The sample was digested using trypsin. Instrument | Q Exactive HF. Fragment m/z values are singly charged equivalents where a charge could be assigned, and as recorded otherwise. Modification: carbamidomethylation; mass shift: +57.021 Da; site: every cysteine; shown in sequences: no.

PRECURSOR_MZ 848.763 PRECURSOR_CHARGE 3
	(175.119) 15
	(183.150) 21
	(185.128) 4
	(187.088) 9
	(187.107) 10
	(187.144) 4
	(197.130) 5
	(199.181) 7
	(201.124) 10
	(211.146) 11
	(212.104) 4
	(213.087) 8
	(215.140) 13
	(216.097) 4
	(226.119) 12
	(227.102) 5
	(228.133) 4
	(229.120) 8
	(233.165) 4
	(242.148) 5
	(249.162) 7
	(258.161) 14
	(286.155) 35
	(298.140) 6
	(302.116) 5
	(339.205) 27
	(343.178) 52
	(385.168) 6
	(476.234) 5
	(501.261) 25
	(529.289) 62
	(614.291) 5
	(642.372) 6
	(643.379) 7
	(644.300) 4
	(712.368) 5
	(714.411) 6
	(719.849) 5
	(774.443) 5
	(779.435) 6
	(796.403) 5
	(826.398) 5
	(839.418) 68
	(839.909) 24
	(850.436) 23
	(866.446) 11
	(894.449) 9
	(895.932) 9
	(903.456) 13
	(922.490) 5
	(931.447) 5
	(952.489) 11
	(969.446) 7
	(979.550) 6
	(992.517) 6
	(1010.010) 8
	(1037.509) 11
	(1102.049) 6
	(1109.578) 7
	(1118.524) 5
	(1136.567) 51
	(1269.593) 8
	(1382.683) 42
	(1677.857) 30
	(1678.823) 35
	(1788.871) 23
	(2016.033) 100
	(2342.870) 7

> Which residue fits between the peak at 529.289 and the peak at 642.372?
Difference 113.083, in line with leucine or isoleucine (L/I) (residue mass 113.084).

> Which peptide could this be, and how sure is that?
VWGWPIQPNTEQELSHLPAWR
Est. probability: 99%

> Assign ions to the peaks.
175.119 = y1; 183.150 = internal PI-CO; 201.124 = internal LS; 211.146 = internal PI; 212.104 = internal PN; 216.097 = internal NT; 226.119 = internal QP; 242.148 = internal IQ; 258.161 = a2; 286.155 = b2; 339.205 = internal PIQ; 343.178 = b3; 529.289 = y4; 642.372 = y5; 779.435 = y6; 839.418 = y14²⁺; 850.436 = b7-NH3; 894.449 = y15-H2O²⁺; 903.456 = y15²⁺; 979.550 = y8; 1677.857 = y14; 1678.823 = b14; 1788.871 = y15-NH3

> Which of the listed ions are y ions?
y1, y4, y5, y6, y8, y14 and y15.

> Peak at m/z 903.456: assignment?
The ion y15²⁺ accounts for m/z 903.456: the last 15 residues (QPNTEQELSHLPAWR), charge 2+.